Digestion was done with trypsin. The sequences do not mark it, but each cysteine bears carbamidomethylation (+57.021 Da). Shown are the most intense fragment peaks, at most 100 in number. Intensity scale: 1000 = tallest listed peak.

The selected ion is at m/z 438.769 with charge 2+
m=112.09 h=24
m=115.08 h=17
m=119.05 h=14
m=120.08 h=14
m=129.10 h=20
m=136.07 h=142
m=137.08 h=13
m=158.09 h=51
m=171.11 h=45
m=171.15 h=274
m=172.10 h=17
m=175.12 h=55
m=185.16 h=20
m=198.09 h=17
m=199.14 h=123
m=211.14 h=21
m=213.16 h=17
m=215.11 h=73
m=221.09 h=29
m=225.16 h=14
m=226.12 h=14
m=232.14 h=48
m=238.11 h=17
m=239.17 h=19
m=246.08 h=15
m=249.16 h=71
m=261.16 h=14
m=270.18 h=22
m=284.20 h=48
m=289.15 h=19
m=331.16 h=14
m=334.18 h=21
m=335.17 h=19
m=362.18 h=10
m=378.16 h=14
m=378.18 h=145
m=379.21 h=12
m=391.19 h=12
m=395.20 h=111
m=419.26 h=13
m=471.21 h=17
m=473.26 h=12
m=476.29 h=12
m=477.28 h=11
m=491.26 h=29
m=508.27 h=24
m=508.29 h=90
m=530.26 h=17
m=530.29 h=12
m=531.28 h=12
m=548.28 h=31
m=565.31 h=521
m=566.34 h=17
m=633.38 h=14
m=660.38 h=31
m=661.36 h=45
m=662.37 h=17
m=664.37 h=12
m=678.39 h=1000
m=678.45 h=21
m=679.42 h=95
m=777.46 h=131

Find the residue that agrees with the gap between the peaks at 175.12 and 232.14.
The two peaks differ by 57.02; this matches glycine (G), residue mass 57.02.

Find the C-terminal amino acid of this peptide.
Arginine (R)

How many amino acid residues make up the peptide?
8 amino acid residues.

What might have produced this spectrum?
VVLGLYGR (prob. 0.99)

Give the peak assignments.
| m/z | ion |
|---|---|
| 175.12 | y1 |
| 232.14 | y2 |
| 395.20 | y3 |
| 508.29 | y4 |
| 565.31 | y5 |
| 678.39 | y6 |
| 777.46 | y7 |
| 215.11 | y2-NH3 |
| 378.18 | y3-NH3 |
| 491.26 | y4-NH3 |
| 548.28 | y5-NH3 |
| 661.36 | y6-NH3 |
| 171.15 | a2 |
| 213.16 | int. VL |
| 221.09 | int. YG |
| 270.18 | int. VLG |
| 284.20 | int. LGL |
| 391.19 | int. GLYG |
| 112.09 | immonium R-NH3 |

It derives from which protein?
Peptidyl-prolyl cis-trans isomerase CYP28, chloroplastic (CYP28, O65220), residues 79 to 86; number of other genes with the same peptide: 3.